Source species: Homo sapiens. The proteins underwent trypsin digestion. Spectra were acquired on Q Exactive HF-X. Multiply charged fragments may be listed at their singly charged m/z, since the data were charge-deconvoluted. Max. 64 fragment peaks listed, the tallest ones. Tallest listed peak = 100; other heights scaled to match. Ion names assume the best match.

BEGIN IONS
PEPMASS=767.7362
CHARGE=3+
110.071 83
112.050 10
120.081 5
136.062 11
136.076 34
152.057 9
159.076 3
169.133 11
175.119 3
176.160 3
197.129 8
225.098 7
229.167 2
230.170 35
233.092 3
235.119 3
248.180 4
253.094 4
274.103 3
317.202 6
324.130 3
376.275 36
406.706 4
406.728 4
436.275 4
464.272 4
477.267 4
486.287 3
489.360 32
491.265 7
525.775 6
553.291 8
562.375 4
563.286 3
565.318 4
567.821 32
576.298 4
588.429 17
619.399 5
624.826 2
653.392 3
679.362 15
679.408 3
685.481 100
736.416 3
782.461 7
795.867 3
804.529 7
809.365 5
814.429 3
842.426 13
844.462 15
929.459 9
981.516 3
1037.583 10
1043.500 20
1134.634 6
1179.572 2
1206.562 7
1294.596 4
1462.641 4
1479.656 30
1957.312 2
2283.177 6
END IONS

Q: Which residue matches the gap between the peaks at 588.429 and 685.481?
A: The two peaks differ by 97.052; this matches proline (P), residue mass 97.053.

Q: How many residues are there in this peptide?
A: A total of 17 residues.

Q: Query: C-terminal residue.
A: Lysine, symbol K.

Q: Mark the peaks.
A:
ion	m/z
y1	376.275
y2	489.360
y3	588.429
y4	685.481
b1	317.202
b2	464.272
b3	565.318
b4	679.362
b5	842.426
b6	929.459
b8	1043.500
b9	1206.562
b12	1479.656
b12-17	1462.641
a2	436.275
a5	814.429
internal SA	159.076
internal PV-28	169.133
internal PV	197.129
internal DH-28	225.098
internal HP	235.119
internal DH	253.094
internal SAD	274.103
internal ADH	324.130
H immonium	110.071
F immonium	120.081
Y immonium	136.076
whole tag	230.170

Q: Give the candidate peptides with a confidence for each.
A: [TMT6plex]-SFTNYSGGYSADHPVIK[TMT6plex]
P(correct): 0.99
Alternatives: none found

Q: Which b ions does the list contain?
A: b1, b2, b3, b4, b5, b6, b8, b9 and b12.

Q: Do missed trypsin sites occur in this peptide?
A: Zero.

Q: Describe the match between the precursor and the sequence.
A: The theoretical value, m/z 767.7354, yields a relative error of +1.1 ppm.

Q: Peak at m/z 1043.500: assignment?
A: What appears at m/z 1043.500 is b8, namely the first 8 residues (SFTNYSGG), charge 1+.